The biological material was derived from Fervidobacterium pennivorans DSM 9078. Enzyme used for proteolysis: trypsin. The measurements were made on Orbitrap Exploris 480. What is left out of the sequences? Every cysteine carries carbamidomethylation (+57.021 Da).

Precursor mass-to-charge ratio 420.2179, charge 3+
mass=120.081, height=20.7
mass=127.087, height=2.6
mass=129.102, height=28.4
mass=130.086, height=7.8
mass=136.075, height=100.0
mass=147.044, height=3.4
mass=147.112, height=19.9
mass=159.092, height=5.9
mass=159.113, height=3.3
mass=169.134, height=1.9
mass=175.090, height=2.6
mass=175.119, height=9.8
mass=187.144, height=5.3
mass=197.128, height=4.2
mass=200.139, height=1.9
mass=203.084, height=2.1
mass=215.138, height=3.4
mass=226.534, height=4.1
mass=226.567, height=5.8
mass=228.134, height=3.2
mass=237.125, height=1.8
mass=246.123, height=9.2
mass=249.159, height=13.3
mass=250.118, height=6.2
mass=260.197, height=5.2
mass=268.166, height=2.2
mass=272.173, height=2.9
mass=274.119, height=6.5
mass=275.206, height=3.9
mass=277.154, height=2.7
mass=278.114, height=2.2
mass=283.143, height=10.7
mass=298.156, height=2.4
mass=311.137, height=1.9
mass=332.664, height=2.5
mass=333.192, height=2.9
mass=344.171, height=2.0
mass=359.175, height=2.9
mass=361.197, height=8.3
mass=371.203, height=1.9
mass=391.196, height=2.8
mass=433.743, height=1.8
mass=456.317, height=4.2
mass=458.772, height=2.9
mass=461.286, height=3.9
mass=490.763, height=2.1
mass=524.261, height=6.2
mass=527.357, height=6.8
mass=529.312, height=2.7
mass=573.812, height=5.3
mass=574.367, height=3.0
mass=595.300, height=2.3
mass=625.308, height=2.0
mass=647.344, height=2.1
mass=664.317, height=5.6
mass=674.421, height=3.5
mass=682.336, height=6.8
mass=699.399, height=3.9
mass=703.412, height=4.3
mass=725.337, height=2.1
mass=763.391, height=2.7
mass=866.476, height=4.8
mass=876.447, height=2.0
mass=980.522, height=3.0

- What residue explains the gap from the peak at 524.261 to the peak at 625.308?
  The residue matching the gap of 101.047 is threonine (T), residue mass 101.048.

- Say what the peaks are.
  m/z 120.081: immonium F
m/z 136.075: immonium Y
m/z 159.092: immonium W
m/z 175.090: AM-CO internal
m/z 175.119: y1
m/z 200.139: KA internal
m/z 203.084: AM internal
m/z 332.664: y5-H2O^2
m/z 344.171: y2-NH3
m/z 359.175: AMVG internal
m/z 361.197: y2
m/z 524.261: y3
m/z 625.308: y4
m/z 664.317: y5-H2O
m/z 682.336: y5
m/z 763.391: y6-H2O

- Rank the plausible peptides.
  FKAMVGTYWR (99%)

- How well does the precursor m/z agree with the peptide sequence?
  By calculation the m/z is 420.2182, which means an error of -0.8 ppm.

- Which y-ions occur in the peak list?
  y1, y2, y3, y4 and y5.

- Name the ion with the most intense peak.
  The ion immonium Y accounts for m/z 136.075: the immonium ion of tyrosine.